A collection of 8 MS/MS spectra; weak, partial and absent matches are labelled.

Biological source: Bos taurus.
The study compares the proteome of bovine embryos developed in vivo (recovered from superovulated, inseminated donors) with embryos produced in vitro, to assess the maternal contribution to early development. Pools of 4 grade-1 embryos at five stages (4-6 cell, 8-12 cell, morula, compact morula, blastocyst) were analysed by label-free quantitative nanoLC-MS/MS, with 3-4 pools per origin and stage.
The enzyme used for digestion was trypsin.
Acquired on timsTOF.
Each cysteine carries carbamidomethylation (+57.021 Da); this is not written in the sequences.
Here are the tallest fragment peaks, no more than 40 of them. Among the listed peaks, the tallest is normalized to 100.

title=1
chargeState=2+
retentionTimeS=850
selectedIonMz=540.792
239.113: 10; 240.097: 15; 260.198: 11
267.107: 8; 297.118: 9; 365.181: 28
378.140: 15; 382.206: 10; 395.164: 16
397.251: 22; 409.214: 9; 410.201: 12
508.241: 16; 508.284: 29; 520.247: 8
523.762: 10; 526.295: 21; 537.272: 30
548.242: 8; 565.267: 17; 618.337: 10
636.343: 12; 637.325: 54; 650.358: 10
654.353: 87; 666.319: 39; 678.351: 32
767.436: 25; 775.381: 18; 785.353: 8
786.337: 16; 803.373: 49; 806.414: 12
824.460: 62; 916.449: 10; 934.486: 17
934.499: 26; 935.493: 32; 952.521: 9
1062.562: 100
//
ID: QQGIQEHLK [99%]
Formula: C46H77N15O15; Theoretical neutral mass: 1079.5724 Da; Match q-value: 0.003; Source protein: Transducin-like enhancer protein 6 (TLE6, A0AAA9ST08); Location: 46-54
Annotation: 239.113 b2-H2O; 240.097 b2-NH3; 260.198 y2; 267.107 internal-EH; 297.118 b3-NH3; 395.164 internal-QEH; 397.251 y3; 409.214 b4-H2O; 410.201 b4-NH3; 508.284 y4-H2O; 526.295 y4; 537.272 b5-H2O; 636.343 y5-H2O; 637.325 y5-NH3; 654.353 y5; 666.319 b6-H2O; 767.436 y6; 803.373 b7-H2O; 824.460 y7; 916.449 b8-H2O; 934.486 b8; 934.499 y8-H2O; 935.493 y8-NH3; 952.521 y8

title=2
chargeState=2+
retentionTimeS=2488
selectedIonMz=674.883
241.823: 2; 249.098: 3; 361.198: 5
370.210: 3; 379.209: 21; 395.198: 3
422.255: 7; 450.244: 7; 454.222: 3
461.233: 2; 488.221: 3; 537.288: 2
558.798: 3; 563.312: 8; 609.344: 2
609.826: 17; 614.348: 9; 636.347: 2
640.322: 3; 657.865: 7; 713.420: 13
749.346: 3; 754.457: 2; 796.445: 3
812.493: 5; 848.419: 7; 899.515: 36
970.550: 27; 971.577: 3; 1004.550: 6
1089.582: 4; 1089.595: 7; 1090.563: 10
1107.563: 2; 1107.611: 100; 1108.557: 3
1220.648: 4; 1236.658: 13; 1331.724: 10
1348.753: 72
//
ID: unidentified

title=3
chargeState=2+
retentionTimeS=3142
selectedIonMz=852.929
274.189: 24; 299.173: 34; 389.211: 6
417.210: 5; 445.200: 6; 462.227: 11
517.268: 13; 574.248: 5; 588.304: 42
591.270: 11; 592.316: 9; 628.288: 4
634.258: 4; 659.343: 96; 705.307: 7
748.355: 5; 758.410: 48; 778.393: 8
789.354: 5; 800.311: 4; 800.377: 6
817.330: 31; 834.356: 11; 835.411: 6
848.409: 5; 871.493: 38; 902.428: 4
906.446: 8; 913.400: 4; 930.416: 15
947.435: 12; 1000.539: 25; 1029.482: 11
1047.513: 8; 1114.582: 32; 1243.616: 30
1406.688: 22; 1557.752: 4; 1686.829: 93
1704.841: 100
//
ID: QAVYENELVAAQDVR [75%]
Annotation: 274.189 y2; 299.173 b3; 389.211 y3; 445.200 b4-NH3; 462.227 b4; 517.268 y4; 574.248 b5-NH3; 588.304 y5; 591.270 b5; 659.343 y6; 705.307 b6; 758.410 y7; 817.330 b7-NH3; 834.356 b7; 871.493 y8; 930.416 b8-NH3; 947.435 b8; 1000.539 y9; 1029.482 b9-NH3; 1114.582 y10; 1243.616 y11; 1406.688 y12; 1704.841 precursor

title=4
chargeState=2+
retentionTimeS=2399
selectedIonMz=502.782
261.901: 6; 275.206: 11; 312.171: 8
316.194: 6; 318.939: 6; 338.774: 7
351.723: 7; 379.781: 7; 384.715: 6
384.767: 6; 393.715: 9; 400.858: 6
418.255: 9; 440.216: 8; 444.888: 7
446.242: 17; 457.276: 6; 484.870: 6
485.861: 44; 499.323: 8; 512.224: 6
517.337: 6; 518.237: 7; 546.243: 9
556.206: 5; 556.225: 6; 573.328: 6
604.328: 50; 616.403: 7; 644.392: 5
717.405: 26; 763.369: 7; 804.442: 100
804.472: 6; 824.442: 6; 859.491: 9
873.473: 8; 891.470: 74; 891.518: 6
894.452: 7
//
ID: LSSLEEAKK [99%]
Formula: C43H77N11O16; Theoretical neutral mass: 1003.5550 Da; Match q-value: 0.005; Source protein: Clusterin (CLU, P17697); Location: 65-73
Annotation: 275.206 y2; 393.715 y7-H2O(2+); 446.242 y8(2+); 457.276 y4-H2O; 604.328 y5; 717.405 y6; 804.442 y7; 873.473 y8-H2O; 891.470 y8

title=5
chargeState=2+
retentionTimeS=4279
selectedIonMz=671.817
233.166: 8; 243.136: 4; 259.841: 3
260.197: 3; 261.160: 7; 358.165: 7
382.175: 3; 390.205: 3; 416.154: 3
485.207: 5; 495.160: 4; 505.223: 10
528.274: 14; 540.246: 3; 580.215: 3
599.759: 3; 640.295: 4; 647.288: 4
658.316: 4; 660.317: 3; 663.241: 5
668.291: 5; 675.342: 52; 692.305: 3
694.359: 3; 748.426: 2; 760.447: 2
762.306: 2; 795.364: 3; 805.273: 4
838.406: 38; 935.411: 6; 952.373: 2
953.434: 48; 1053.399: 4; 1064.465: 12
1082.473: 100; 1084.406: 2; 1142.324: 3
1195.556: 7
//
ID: FLEDYFD[-18.0106]GNLK [85%]
Formula: C64H87N13O19; Theoretical neutral mass: 1341.6241 Da; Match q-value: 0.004; Source protein: Protein disulfide-isomerase A3 (PDIA3, P38657); Location: 352-362
Annotation: 233.166 a2; 260.197 y2; 261.160 b2; 390.205 b3; 416.154 internal-FD[-18.0106]GN; 505.223 b4; 528.274 y5; 640.295 a5; 658.316 y6-NH3; 668.291 b5; 675.342 y6; 838.406 y7; 935.411 y8-H2O; 953.434 y8; 1064.465 y9-H2O; 1082.473 y9; 1195.556 y10

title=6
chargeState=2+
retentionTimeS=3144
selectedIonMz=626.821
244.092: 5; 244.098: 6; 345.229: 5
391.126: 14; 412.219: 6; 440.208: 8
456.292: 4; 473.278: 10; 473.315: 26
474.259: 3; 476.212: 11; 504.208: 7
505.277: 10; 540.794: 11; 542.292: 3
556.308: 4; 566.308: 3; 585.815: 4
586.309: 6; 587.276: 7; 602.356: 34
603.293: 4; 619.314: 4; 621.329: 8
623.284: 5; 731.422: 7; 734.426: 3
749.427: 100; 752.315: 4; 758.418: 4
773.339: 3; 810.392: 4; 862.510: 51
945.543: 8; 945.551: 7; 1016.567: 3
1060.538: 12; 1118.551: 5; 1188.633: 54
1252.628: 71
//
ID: GDAM[+15.9949]LFEGLRK [99%]
Formula: C54H89N15O17S; Theoretical neutral mass: 1251.6282 Da; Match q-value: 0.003; Source protein: Protein-arginine deiminase (PADI6, A0AAA9TGP5); Location: 517-527
Annotation: 244.092 b3; 391.126 b4; 440.208 b5-CH4SO; 456.292 y4-NH3; 473.278 y8-CH4SO(2+); 473.315 y4; 476.212 a5; 504.208 b5; 505.277 y8(2+); 540.794 y9(2+); 587.276 b6-CH4SO; 602.356 y5; 731.422 y6-H2O; 749.427 y6; 773.339 b8-CH4SO; 862.510 y7; 945.543 y8-CH4SO; 1252.628 precursor

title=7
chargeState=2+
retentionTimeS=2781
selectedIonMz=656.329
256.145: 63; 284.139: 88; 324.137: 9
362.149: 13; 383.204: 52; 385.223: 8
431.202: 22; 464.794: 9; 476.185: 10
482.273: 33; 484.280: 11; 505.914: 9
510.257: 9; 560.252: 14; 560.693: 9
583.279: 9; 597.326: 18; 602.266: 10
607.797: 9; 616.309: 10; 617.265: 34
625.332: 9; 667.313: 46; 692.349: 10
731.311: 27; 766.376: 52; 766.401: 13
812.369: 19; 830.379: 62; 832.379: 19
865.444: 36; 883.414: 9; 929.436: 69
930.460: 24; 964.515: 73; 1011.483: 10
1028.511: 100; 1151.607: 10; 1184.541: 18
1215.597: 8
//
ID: PWVVVNGEHM[+15.9949]K [98%]
Formula: C59H90N16O16S; Theoretical neutral mass: 1310.6441 Da; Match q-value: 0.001; Source protein: Gamma-interferon-inducible lysosomal thiol reductase (IFI30, A6QPN6); Location: 200-210
Annotation: 256.145 a2; 284.139 b2; 383.204 b3; 385.223 internal-WVV; 431.202 y3; 482.273 b4; 560.252 y4; 583.279 b10(2+); 607.797 y10(2+); 617.265 y5; 667.313 y6-CH4SO; 731.311 y6; 766.376 y7-CH4SO; 812.369 y7-H2O; 830.379 y7; 865.444 y8-CH4SO; 929.436 y8; 964.515 y9-CH4SO; 1011.483 y9-NH3; 1028.511 y9

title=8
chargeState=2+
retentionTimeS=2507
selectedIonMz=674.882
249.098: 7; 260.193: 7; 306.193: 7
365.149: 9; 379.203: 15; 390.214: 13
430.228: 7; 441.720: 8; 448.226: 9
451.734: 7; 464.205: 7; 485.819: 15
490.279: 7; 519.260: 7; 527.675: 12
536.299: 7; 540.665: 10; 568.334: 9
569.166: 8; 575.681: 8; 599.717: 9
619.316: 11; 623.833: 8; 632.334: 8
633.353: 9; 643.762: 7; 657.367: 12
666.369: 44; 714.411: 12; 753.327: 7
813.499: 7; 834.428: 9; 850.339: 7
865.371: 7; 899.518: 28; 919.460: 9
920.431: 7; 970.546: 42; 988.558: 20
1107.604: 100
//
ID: IQHASVVD[-18.0106]SLGLK [55%] or IQHASVVDS[-18.0106]LGLK [20%] or IQHAS[-18.0106]VVDSLGLK [15%]
Source protein: Zona pellucida sperm-binding protein 2 (ZP2, Q9BH10); Location: 68-80
Annotation under the best match: 260.193 y2; 379.203 b3; 519.260 b5-H2O; 619.316 b6-NH3; 666.369 precursor-NH3(2+); 899.518 y9; 919.460 b9; 970.546 y10; 1107.604 y11